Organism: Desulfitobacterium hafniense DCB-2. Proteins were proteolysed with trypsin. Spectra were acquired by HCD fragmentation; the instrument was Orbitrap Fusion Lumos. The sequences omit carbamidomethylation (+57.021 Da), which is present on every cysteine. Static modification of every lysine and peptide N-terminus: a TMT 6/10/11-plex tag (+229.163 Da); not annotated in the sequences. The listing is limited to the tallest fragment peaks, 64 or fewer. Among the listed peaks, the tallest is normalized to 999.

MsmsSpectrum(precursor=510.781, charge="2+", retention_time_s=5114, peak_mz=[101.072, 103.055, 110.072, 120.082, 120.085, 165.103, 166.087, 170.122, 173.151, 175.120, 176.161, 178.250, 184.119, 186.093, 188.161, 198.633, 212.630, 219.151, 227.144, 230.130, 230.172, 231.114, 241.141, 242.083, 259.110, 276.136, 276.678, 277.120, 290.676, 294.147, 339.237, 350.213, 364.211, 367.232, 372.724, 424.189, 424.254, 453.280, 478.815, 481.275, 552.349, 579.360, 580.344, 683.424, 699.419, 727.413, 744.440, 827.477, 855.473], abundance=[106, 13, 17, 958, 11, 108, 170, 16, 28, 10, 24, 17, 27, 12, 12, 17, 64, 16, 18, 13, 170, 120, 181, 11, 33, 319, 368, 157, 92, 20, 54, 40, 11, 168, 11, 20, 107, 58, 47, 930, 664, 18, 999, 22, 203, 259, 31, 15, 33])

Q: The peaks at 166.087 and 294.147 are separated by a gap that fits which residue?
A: Taking the difference yields 128.060, in agreement with glutamine (Q), residue mass 128.059.

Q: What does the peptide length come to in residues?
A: It contains 7 residues.

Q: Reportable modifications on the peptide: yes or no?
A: No, none.

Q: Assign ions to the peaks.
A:
y1 +F: 166.087
y2 +Q: 294.147
b1 +H: 367.232
b2 +G: 424.254
b3 +G: 481.275
b4 +V: 580.344
b4++: 290.676
b5 +F: 727.413
b5++: 364.211
b6 +Q: 855.473
y2-H2O: 276.136
y2-NH3: 277.120
y3-NH3: 424.189
a1: 339.237
a3: 453.280
a4: 552.349
a5: 699.419
a6: 827.477
immonium Q: 101.072
immonium H: 110.072
immonium F: 120.082
whole tag: 230.172

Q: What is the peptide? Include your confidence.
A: HGGVFQF, probability 0.99